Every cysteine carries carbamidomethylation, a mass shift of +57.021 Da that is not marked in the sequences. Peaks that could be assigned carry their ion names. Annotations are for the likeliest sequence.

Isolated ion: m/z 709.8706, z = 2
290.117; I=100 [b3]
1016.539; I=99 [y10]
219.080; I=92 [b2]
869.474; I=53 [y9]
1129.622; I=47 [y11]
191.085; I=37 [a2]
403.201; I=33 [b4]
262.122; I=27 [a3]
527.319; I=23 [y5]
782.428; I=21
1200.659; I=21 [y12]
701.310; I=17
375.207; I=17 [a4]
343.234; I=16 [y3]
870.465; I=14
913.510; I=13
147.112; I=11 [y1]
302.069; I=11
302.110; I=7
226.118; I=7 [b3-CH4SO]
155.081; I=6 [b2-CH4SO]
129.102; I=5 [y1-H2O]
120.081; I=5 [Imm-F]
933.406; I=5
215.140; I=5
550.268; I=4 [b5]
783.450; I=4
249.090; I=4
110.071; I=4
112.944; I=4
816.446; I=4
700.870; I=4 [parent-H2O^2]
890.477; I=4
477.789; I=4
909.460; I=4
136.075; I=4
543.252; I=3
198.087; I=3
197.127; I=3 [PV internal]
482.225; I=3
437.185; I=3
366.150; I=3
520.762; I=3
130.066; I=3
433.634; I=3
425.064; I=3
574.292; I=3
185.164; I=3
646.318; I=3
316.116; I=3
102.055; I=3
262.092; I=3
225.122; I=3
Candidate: M(+15.99)AAIFSAPSPSPVK (prob. 99%)
Theoretical neutral mass: 1417.7275 Da; Bonds covered: 7 of 13; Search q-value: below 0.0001; Protein match: 4-hydroxy-tetrahydrodipicolinate synthase (dapA, A0A3S6QPS5); Position in protein: 243-256; Species: Liquorilactobacillus hordei; Residues whose order the peaks leave open: M1-A2, S6-S9, P10-S11, P12-V13

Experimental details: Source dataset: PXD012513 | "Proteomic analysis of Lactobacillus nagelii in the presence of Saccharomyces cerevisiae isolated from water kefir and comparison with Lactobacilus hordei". Sample conditions: organism: Liquorilactobacillus hordei; strain: TMW 1.1822; material: whole culture cells; treatment: none (single culture); time: 10 hour; medium: water kefir medium. Cleavage enzyme: trypsin. Instrument used: Q Exactive HF. Fragmentation used: HCD.